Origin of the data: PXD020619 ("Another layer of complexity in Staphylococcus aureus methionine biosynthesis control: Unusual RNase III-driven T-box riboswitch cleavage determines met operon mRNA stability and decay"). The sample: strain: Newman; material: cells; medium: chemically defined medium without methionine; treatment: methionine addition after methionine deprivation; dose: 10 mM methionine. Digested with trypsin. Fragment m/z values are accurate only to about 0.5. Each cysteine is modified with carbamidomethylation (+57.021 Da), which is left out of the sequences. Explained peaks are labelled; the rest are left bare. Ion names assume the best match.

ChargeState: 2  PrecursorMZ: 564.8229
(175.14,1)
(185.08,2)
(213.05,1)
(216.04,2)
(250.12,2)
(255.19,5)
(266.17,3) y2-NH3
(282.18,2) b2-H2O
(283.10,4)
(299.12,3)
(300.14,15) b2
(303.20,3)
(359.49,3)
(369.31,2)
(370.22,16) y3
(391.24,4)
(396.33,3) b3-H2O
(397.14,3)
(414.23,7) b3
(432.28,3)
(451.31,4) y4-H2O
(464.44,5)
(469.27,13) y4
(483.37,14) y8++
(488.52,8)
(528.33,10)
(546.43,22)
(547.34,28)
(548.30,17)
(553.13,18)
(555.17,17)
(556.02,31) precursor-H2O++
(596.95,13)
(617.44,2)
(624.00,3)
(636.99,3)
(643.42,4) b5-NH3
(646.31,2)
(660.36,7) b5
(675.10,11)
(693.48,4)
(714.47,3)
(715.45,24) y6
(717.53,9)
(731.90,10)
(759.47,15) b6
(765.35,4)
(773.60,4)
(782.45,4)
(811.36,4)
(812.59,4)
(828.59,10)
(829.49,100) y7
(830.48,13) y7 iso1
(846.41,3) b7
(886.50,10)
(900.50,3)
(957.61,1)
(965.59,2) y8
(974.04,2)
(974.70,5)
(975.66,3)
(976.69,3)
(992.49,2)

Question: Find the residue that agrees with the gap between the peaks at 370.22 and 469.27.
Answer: The gap amounts to 99.05; the matching residue is valine (V) at residue mass 99.07.

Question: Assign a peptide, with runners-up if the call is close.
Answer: YK[+8.0142]NFVVSQK[+8.0142] (prob. 99%)